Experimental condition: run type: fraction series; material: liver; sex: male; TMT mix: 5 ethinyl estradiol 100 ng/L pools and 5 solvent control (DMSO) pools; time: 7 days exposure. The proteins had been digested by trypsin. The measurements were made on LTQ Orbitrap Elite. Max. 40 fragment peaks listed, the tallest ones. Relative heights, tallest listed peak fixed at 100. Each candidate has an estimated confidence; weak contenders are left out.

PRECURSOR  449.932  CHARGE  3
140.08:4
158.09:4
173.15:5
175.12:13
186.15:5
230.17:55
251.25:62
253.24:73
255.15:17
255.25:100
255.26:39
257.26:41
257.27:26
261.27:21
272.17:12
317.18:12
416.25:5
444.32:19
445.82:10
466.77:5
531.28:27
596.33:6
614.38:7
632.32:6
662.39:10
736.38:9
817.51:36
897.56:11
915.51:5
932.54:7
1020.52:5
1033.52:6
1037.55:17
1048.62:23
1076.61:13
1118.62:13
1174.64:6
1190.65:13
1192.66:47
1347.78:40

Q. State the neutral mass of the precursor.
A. Neutral mass: 1346.774 Da; formula: (m/z − 1.00728) × 3.

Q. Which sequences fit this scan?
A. [TMT6plex]-WDTSK[TMT6plex]PR, 0.98

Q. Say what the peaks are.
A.
158.09: y1-17
175.12: y1
230.17: cleaved tag
255.15: y2-17
272.17: y2
416.25: b1
466.77: y6^2+
531.28: b2
632.32: b3
817.51: y5
915.51: y6-17
932.54: y6
1048.62: a5
1076.61: b5
1347.78: prec

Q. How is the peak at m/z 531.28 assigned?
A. Assignment for m/z 531.28: b2, i.e. the first 2 residues (WD), charge 1+.

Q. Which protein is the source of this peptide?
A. Peroxisomal bifunctional enzyme (A0A3Q2CEX9), residues 303 to 309 (other genes whose proteins hold it: 1).

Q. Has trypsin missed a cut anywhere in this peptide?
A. None.